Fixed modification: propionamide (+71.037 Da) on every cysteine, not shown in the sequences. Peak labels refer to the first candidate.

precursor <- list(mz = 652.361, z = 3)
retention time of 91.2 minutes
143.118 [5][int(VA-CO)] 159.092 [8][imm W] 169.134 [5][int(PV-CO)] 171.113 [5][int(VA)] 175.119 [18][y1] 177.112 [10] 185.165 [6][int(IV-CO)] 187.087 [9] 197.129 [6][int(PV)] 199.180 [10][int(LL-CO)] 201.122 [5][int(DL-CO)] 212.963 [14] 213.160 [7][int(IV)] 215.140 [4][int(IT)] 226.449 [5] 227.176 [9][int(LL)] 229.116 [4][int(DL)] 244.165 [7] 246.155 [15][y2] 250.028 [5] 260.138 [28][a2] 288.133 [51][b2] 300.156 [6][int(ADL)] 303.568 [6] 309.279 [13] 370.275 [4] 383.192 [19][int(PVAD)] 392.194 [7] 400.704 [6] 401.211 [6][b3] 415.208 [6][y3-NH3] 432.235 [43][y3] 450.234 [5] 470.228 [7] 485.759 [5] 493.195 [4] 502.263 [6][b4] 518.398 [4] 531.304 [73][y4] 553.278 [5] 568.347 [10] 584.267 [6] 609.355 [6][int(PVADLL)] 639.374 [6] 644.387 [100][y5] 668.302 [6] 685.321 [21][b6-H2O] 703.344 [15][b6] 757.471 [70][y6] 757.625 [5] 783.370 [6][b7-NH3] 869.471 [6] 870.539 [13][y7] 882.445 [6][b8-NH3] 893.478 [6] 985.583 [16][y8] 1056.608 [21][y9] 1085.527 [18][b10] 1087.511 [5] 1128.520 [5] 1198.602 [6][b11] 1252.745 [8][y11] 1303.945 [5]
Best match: TWITNSPVADLLIVWAR
Estimated confidence: almost certain, 99%
PTMs: none | Elemental formula: C92H143N23O24 | Explained intensity: 79% | Bond coverage: 13 of 16 | Protein match: Glutaryl-CoA dehydrogenase, mitochondrial (GCDH, Q2KHZ9) | Residues: 211-227 | Taxon: Bos taurus

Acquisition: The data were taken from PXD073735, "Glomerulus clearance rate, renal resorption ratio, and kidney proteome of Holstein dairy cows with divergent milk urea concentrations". The sample comes from Bos taurus. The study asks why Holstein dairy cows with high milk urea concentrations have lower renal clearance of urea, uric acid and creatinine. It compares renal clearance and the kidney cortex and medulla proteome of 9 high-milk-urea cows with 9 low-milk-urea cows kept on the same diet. The sample: strain: German Holstein; material: kidney cortex and medulla; medium: total mixed ration, 15% crude protein. The proteins were cleaved with trypsin. The peptides were measured on Q Exactive HF.